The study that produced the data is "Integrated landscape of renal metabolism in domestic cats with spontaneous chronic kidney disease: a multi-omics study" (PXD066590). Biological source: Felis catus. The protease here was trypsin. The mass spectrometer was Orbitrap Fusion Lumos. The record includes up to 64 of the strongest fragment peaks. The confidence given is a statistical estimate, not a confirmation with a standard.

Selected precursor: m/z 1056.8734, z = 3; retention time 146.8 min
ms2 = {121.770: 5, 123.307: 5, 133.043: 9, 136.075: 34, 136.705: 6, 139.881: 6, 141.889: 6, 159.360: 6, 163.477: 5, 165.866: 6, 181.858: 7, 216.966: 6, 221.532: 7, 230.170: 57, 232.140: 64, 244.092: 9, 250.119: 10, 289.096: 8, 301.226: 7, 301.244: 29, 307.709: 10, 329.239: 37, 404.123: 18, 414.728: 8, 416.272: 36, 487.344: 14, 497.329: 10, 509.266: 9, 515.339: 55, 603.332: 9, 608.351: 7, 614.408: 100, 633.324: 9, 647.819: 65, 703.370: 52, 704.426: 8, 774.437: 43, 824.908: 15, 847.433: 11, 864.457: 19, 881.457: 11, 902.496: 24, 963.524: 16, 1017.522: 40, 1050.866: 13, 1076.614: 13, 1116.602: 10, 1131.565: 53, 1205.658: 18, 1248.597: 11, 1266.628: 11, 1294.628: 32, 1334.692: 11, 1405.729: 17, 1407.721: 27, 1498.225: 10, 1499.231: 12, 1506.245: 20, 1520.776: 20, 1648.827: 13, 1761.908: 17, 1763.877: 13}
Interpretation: [+229.1629]-VSVVC[+57.0215]QDNYIIQDAEEIVC[+57.0215]K[+229.1629]DGR
Match probability: 0.99
Mods: a TMT 6/10/11-plex tag on the N-terminus, carbamidomethylation on C5, carbamidomethylation on C19 and a TMT 6/10/11-plex tag on K20
Formula: C129[13C]8H224N34[15N]2O45S2
Calculated monoisotopic mass: 3167.5997 Da
Intensity explained: 78%
Backbone bonds with an ion: 19 of 22
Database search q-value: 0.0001
Precursor neutral mass: 3167.598 Da
Fragment ions: 232.140 = y2+ | 704.426 = y4+ | 864.457 = y5+ | 963.524 = y6+ | 1076.614 = y7+ | 1205.658 = y8+ | 603.332 = y8++ | 1334.692 = y9+ | 1405.729 = y10+ | 703.370 = y10++ | 824.908 = y12++ | 1761.908 = y13+ | 881.457 = y13++ | 329.239 = b1+ | 416.272 = b2+ | 515.339 = b3+ | 614.408 = b4+ | 774.437 = b5+ | 902.496 = b6+ | 1017.522 = b7+ | 1131.565 = b8+ | 1294.628 = b9+ | 1407.721 = b10+ | 1763.877 = b13+ | 847.433 = y5-NH3+ | 497.329 = b3-H2O+ | 301.244 = a1+ | 487.344 = a3+ | 1266.628 = a9+ | 1050.866 = parent-H2O+++ | 244.092 = int QD | 289.096 = int C[+57.0215]Q | 404.123 = int C[+57.0215]QD | 633.324 = int C[+57.0215]K[+229.1629]D | 133.043 = Imm-C(cam) | 136.075 = Imm-Y | 230.170 = tag ion